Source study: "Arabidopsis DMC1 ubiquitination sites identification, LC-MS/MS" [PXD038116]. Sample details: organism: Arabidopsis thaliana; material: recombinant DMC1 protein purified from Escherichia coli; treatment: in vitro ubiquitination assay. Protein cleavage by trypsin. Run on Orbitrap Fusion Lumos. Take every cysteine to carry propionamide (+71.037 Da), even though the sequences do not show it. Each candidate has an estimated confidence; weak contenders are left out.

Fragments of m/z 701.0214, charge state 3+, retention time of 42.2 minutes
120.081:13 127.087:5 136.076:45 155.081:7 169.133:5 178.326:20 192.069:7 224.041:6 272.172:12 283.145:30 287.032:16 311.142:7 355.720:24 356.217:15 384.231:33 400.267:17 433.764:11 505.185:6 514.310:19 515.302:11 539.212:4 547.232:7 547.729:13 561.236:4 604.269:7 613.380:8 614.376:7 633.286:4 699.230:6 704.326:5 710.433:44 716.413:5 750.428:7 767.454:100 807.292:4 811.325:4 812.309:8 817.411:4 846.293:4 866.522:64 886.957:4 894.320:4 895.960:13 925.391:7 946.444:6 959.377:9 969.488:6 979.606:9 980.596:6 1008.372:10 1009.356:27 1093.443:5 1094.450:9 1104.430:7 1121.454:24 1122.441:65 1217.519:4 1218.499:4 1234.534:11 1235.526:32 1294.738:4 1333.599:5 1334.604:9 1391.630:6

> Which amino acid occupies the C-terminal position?
Arginine [R].

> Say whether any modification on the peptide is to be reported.
Yes, namely deamidation on N8.

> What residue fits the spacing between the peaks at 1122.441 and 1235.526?
With a residue mass of 113.084, leucine or isoleucine (L/I) matches the gap of 113.085.

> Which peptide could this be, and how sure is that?
YFDEDHSN[Deamidated]LIVGPVNKPR (95%)

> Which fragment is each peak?
120.08 immonium F; 127.09 internal GP-CO; 136.08 immonium Y; 155.08 internal GP; 272.17 y(2); 283.15 a(2); 311.14 b(2); 355.72 y(6)^2; 384.23 y(7)^2; 400.27 y(3); 433.76 y(8)^2; 505.19 b(8)^2; 514.31 y(4); 613.38 y(5); 710.43 y(6); 716.41 y(13)^2; 750.43 y(7)-NH3; 767.45 y(7); 807.29 b(6); 866.52 y(8); 886.96 y(16)-H2O^2; 894.32 b(7); 895.96 y(16)^2; 969.49 y(17)^2; 979.61 y(9); 1009.36 b(8); 1094.45 a(9); 1104.43 b(9)-H2O; 1122.44 b(9); 1217.52 b(10)-H2O; 1218.50 b(10)-NH3; 1235.53 b(10); 1294.74 y(12); 1334.60 b(11)

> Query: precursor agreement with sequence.
The m/z should be 701.0165 in theory, so the error is +7.0 ppm.

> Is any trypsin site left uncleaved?
No, none.